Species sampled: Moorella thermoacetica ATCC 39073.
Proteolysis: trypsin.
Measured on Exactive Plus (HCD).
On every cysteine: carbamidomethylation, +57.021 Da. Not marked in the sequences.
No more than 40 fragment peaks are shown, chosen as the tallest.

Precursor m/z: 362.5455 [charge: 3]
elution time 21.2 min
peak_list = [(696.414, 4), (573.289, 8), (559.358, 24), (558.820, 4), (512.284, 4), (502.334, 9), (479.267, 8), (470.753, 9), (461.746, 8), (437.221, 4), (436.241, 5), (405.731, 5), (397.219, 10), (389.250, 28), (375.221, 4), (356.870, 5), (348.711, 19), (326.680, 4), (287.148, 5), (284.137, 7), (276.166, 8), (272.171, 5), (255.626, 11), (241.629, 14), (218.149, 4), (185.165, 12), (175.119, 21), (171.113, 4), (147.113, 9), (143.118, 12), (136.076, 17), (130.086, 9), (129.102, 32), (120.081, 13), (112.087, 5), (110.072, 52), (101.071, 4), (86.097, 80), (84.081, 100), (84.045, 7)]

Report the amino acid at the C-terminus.
The residue is arginine (R).

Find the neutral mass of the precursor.
Using (m/z − 1.00728) × 3, the mass is 1084.615 Da.

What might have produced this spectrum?
KFNHGILTR
Posterior probability: 99%

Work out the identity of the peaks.
imm. K-NH3 at 84.081 | imm. L/I at 86.097 | imm. H at 110.072 | imm. R-NH3 at 112.087 | imm. F at 120.081 | internal-GI-CO at 143.118 | internal-GI at 171.113 | y1+ at 175.119 | b4-NH3++ at 255.626 | b5-NH3++ at 284.137 | y6++ at 348.711 | precursor-NH3+++ at 356.870 | y3+ at 389.250 | b7-NH3++ at 397.219 | b7++ at 405.731 | y8-NH3++ at 470.753 | y8++ at 479.267 | y4+ at 502.334 | y5+ at 559.358 | y6+ at 696.414

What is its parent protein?
DNA-directed RNA polymerase subunit beta (rpoB, Q2RFN9), residues 276 to 284; the same sequence is also encoded elsewhere (other genes: 1).

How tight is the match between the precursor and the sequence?
Theoretical m/z 362.5453; mass error +0.5 ppm.

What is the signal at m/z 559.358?
m/z 559.358 is labelled y5+, which refers to the last 5 residues (GILTR), charge 1+.